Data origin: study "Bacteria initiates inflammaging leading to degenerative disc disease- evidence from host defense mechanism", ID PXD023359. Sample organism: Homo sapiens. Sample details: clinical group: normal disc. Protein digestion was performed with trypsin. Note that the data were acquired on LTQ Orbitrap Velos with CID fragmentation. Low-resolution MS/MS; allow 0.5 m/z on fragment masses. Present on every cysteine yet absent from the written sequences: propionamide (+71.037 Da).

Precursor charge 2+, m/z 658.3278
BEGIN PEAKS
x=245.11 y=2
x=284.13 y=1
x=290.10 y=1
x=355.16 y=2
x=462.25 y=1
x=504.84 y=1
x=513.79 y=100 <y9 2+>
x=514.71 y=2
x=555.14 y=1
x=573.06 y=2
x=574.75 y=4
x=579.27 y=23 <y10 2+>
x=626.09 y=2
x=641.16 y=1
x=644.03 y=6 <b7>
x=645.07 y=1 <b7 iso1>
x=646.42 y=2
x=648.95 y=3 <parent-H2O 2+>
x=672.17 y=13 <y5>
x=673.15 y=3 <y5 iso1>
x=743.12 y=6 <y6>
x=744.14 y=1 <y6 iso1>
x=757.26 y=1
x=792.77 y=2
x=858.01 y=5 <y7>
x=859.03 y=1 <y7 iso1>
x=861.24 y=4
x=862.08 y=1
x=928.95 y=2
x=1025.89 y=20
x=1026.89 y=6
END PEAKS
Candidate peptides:
#1 SAMPADAPLCLR (99%)
Theoretical neutral mass: 1314.6424 Da
Share of listed intensity explained: 74%
Bond coverage: 5 of 11
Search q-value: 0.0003
From protein: Fibromodulin (FMOD, Q06828)
Protein's organism: Homo sapiens
Observed mass: 1314.641 Da
Residues whose order the peaks leave open: S1-A2, P4-A5, P8-R12